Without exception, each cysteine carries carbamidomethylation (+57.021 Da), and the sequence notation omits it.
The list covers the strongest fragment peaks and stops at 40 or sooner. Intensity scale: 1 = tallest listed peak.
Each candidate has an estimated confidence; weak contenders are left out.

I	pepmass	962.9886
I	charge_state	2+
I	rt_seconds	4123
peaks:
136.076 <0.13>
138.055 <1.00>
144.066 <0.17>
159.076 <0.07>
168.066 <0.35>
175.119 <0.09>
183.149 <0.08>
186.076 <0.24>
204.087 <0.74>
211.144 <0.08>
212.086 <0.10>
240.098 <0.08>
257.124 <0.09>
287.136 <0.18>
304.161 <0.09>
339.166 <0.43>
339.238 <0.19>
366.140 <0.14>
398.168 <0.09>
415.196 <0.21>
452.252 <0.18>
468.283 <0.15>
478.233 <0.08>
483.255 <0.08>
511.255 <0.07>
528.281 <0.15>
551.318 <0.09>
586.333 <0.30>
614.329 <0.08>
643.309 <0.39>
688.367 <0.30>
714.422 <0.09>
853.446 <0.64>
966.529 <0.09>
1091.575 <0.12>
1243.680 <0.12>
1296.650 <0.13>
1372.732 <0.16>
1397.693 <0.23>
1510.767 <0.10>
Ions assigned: 853.446 [y7], 643.309 [y5], 688.367 [internal-PIKEGY], 1397.693 [y12], 415.196 [b4], 339.238 [internal-PIK], 287.136 [b3], 528.281 [b5], 468.283 [internal-PIKE], 136.076 [imm Y], 1296.650 [y11], 1510.767 [y13], 966.529 [y8], 398.168 [b4-NH3], 478.233 [internal-KEGY], 159.076 [b2], 511.255 [b5-NH3]
Sequence: TGQQLTSDQLPIKEGYF
Match confidence: confident, 99%
PTMs: none
Elemental formula: C86H133N21O29
Monoisotopic mass: 1923.9578 Da
Explained intensity: 40%
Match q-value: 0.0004
Protein: Target of Nesh-SH3 (ABI3BP, Q7Z7G0)
Position in protein: 1017-1033
Observed mass: 1923.963 Da
Residues whose order the peaks leave open: T1-G2, S7-Q9, P11-I12, K13-F17

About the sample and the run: Sample: Homo sapiens. Sample details: material: aortic valve leaflet; extract: 4 M guanidine hydrochloride extract (core matrisome), deglycosylated. Protein digestion was performed with trypsin. The mass spectrometer used was Q Exactive HF, with HCD as the fragmentation method.